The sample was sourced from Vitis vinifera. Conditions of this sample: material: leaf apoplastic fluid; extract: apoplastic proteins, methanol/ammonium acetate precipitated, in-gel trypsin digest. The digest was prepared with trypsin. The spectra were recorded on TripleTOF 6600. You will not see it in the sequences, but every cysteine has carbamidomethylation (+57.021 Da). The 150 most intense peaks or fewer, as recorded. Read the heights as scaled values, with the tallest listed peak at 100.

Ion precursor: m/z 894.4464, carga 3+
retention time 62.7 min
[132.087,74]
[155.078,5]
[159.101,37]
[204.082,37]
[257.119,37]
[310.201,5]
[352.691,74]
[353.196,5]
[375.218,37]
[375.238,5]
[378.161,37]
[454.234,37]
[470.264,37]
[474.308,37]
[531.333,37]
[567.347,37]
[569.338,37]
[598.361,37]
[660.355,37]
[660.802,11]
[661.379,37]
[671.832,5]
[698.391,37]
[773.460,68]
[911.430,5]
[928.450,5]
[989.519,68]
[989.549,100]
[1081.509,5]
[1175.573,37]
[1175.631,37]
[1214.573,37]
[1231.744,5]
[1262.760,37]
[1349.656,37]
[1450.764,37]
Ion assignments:
257.119: b2
375.238: y3
470.264: internal QLID
474.308: y4
531.333: y5
660.355: y6
773.460: y7
928.450: b8-H2O
989.519: y9
1175.631: y10
1214.573: b11-NH3
1349.656: y12
1450.764: y13
Top candidate: QQLIDGQYVDATSSWSELEGVISR (prob. 90%)
Elemental formula: C116H181N31O42 | Calculated monoisotopic mass: 2680.2980 Da | Explained intensity: 39% | Bonds covered: 10 of 23 | Observed mass: 2680.317 Da | Order not shown by the fragments: L3-A11, S16-E17, I22-R24